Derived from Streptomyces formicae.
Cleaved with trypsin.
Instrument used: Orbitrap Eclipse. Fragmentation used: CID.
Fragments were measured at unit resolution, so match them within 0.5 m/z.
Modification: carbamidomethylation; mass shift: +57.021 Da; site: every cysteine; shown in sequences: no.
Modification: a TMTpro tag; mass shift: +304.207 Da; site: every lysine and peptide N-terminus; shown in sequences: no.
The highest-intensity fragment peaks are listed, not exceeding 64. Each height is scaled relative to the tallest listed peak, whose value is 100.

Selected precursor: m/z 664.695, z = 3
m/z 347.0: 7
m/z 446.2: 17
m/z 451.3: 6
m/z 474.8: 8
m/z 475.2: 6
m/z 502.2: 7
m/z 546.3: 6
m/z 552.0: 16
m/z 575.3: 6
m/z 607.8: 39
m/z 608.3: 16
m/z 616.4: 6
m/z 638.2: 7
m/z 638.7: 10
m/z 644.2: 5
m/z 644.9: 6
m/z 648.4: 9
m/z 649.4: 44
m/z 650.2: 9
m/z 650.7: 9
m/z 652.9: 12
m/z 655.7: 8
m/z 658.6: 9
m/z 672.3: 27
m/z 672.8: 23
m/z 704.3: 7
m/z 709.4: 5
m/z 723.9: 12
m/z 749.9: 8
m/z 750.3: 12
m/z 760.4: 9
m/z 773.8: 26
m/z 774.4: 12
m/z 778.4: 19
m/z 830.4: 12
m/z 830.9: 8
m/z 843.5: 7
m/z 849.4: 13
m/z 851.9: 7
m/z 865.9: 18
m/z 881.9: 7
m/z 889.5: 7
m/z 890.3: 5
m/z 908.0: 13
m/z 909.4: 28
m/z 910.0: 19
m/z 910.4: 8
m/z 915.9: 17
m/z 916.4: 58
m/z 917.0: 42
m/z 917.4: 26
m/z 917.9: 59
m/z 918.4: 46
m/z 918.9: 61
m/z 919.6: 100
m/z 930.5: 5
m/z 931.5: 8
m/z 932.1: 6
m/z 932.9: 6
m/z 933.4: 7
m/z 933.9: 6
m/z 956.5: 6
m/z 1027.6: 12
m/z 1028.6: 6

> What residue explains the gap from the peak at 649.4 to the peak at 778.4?
A difference of 129.0 is observed; it matches glutamate (E), residue mass 129.0.

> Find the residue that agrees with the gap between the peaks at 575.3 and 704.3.
The spacing comes out at 129.0. That corresponds to glutamate (E), residue mass 129.0.

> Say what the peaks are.
446.2 (y(4)); 575.3 (y(5) +E); 704.3 (y(6) +E); 607.8 (y(11)++); 672.3 (y(12)++ +E); 649.4 (b(3) +TQD); 778.4 (b(4) +E); 849.4 (b(5) +A); 644.9 (b(9)++); 709.4 (b(10)++ +E); 773.8 (b(11)++ +E); 830.4 (b(12)++ +I); 865.9 (b(13)++ +A); 909.4 (b(14)++ +S); 760.4 (b(4)-H2O); 930.5 (b(6)-H2O); 931.5 (b(6)-NH3); 650.2 (b(3) iso1)

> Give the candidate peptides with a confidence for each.
TQDEAVALREEIASR
Chance of being right: 0.99

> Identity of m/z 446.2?
For m/z 446.2, the assignment is y(4): the last 4 residues (IASR), charge 1+.

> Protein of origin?
Isopenicillin N-epimerase (KY5_0714, A0A291Q2A3), residues 356 to 370.

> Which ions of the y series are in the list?
y4, y5, y6, y11 and y12.